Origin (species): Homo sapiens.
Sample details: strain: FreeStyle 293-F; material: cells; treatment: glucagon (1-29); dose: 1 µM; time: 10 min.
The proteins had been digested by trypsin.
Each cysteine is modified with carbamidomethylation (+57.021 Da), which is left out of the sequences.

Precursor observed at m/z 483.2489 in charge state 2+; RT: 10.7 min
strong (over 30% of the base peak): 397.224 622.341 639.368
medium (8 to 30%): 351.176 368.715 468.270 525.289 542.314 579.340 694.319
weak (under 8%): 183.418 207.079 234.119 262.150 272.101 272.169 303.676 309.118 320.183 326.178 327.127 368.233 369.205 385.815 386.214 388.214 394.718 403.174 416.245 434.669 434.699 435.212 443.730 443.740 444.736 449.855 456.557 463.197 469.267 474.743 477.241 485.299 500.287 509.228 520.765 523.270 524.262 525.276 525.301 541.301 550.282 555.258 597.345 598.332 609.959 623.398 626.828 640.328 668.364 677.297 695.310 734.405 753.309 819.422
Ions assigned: 272.169: y2; 309.118: b4-H2O; 320.183: y6 2+; 327.127: b4; 368.715: y7 2+; 397.224: y8 2+; 463.197: b6-H2O; 468.270: y4-NH3; 474.743: p-NH3 2+; 485.299: y4; 525.289: y5-NH3; 542.314: y5; 622.341: y6-NH3; 639.368: y6; 677.297: b8-NH3; 694.319: b8
Peptide call: GDGPPGGRPR
Probability: 99%
Elemental formula: C39H64N16O13
Theoretical neutral mass: 964.4839 Da
Precursor mass error: -0.7 ppm
Explained intensity: 60%
Bonds covered: 6 of 9
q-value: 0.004
From protein: Myosin-14 (MYH14, Q7Z406)
Protein positions: 654-663
Protein's organism: Homo sapiens
Termini: one end was not made by the enzyme